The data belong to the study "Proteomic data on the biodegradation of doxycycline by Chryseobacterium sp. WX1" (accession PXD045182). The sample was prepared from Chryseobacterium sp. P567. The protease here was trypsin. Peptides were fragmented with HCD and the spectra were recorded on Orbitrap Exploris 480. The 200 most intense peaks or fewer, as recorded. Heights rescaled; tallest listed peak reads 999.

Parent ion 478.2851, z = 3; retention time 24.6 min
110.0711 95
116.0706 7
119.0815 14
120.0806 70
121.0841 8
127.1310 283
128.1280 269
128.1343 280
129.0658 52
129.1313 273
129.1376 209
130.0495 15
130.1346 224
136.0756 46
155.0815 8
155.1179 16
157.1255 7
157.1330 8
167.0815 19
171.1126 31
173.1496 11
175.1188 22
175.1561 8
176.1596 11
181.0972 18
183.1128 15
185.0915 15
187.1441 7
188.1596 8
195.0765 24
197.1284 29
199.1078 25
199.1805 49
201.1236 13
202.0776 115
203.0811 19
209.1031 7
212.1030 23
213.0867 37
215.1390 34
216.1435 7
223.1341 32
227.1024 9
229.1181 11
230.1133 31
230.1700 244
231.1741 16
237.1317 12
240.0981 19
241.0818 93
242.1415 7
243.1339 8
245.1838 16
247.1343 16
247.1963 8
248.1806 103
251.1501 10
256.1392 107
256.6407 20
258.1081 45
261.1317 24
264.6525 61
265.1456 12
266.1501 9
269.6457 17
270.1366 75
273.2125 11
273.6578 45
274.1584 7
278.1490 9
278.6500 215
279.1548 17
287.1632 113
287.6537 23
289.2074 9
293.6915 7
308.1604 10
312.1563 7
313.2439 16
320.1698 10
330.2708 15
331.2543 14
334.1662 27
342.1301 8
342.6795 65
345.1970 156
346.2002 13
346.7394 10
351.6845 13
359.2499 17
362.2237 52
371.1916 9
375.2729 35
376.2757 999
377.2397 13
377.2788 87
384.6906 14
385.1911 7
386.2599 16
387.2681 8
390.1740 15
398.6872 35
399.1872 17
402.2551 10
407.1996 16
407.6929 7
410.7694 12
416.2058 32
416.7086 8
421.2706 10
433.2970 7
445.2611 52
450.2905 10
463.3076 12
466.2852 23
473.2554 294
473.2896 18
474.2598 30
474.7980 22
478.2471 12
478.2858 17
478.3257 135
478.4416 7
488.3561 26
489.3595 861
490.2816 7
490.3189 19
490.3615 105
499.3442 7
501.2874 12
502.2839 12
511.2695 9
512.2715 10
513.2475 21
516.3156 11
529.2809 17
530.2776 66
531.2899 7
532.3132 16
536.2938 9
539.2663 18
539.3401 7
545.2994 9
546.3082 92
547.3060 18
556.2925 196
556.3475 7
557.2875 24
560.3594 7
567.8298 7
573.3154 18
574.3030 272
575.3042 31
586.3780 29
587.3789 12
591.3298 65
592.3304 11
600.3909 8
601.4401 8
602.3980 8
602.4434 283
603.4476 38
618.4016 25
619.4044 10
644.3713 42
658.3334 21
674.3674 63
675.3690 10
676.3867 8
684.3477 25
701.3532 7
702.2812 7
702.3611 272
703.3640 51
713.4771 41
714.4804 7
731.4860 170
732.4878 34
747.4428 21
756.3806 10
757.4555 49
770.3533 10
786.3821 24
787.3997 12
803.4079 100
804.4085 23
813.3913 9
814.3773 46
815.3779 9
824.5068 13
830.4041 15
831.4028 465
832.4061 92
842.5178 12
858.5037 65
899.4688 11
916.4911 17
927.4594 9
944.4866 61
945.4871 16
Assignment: [+229.1629]-DQTQELIK[+229.1629]
Confidence: 99%
Modifications: a TMT 6/10/11-plex tag on the N-terminus and a TMT 6/10/11-plex tag on K8
Chemical formula: C57[13C]8H111N13[15N]2O20
Monoisotopic mass: 1431.8339 Da
Intensity explained: 67%
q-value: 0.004
Precursor neutral mass: 1431.833 Da
Residues the ladder does not order: none
Ion assignments: 127.1310 = tag reporter | 128.1280 = tag reporter | 128.1343 = tag reporter | 129.1313 = tag reporter | 129.1376 = tag reporter | 130.1346 = tag reporter | 212.1030 = QT-H2O internal | 215.1390 = EL-CO internal | 216.1435 = EL-CO internal 13C | 230.1133 = QT internal | 230.1700 = whole tag | 231.1741 = whole tag 13C | 240.0981 = QE-H2O internal | 243.1339 = EL internal | 245.1838 = y_2++ | 258.1081 = QE internal | 345.1970 = b_1 | 346.2002 = b_1 13C | 359.2499 = y_1-NH3 | 371.1916 = QEL internal | 376.2757 = y_1 | 377.2788 = y_1 13C | 421.2706 = y_5-H2O++ | 445.2611 = a_2 | 473.2554 = b_2 | 474.2598 = b_2 13C | 478.2858 = prec+++ | 489.3595 = y_2 | 490.3615 = y_2 13C | 546.3082 = a_3 | 556.2925 = b_3-H2O | 574.3030 = b_3 | 575.3042 = b_3 13C | 602.4434 = y_3 | 603.4476 = y_3 13C | 674.3674 = a_4 | 675.3690 = a_4 13C | 684.3477 = b_4-H2O | 702.3611 = b_4 | 703.3640 = b_4 13C | 713.4771 = y_4-H2O | 714.4804 = y_4-H2O 13C | 731.4860 = y_4 | 732.4878 = y_4 13C | 803.4079 = a_5 | 804.4085 = a_5 13C | 813.3913 = b_5-H2O | 814.3773 = b_5-NH3 | 815.3779 = b_5-NH3 13C | 831.4028 = b_5 | 832.4061 = b_5 13C | 842.5178 = y_5-NH3 | 916.4911 = a_6 | 927.4594 = b_6-NH3 | 944.4866 = b_6 | 945.4871 = b_6 13C